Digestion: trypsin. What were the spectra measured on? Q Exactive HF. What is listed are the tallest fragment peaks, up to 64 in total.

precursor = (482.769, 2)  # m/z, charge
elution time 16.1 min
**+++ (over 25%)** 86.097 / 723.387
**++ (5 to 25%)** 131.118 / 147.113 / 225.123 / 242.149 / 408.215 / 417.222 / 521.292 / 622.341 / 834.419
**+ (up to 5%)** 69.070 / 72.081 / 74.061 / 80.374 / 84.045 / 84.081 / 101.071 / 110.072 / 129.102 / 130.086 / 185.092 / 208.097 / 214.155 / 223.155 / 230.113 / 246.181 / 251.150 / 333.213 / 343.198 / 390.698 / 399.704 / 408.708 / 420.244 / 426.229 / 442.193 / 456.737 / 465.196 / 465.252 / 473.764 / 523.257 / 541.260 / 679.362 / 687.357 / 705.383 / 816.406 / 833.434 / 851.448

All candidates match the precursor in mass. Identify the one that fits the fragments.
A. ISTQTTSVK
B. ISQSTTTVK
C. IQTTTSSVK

Select C (IQTTTSSVK).

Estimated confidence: very strong
Interpreted peaks: [(86.097, "imm L/I"), (723.387, "y7"), (242.149, "b2"), (225.123, "b2-NH3"), (417.222, "y8-H2O++"), (147.113, "y1"), (834.419, "y8-NH3"), (622.341, "y6"), (521.292, "y5"), (851.448, "y8"), (420.244, "y4"), (72.081, "imm V"), (129.102, "y1-H2O"), (333.213, "y3"), (246.181, "y2"), (74.061, "imm T"), (130.086, "y1-NH3"), (705.383, "y7-H2O"), (473.764, "precursor-H2O++"), (84.045, "imm Q-NH3"), (343.198, "b3"), (84.081, "imm K-NH3"), (101.071, "imm Q"), (833.434, "y8-H2O"), (214.155, "a2"), (426.229, "y8++"), (230.113, "internal QT")]